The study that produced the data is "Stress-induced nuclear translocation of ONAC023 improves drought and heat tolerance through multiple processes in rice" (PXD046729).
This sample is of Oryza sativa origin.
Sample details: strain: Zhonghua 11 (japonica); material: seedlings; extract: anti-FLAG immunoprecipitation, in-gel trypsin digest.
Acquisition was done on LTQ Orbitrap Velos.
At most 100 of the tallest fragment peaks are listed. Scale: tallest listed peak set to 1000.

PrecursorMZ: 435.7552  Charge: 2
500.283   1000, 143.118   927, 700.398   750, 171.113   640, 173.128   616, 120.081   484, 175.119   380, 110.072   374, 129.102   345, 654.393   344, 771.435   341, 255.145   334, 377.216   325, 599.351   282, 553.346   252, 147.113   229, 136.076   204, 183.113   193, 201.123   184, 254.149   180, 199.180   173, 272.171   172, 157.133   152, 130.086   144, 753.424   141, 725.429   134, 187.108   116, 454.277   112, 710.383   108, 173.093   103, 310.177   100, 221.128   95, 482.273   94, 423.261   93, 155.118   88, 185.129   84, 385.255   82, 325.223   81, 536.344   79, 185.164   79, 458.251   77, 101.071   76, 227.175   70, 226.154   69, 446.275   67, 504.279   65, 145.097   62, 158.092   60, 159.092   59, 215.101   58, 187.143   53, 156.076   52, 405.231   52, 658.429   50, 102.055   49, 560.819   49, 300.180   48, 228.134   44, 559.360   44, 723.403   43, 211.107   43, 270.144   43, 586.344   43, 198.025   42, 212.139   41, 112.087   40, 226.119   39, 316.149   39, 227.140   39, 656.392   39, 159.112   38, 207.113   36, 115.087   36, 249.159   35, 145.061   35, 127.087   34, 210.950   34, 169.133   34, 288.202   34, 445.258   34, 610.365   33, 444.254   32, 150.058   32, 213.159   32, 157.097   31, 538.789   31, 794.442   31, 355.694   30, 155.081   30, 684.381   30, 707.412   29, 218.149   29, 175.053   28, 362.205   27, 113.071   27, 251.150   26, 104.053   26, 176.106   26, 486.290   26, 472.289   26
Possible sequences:
- K[Acetyl]ISDLPR, probability 70%
- [Acetyl]-KISDLPR, probability 30%
These differ only in where the modification sits.
Identified fragments, taking the likeliest candidate: 112.087 imm(R-NH3), 143.118 a(1)+, 158.092 y(1)-NH3+, 175.119 y(1)+, 255.145 y(2)-NH3+, 272.171 y(2)+, 316.149 internal ISD, 385.255 y(3)+, 482.273 y(4)-H2O+, 500.283 y(4)+, 700.398 y(6)+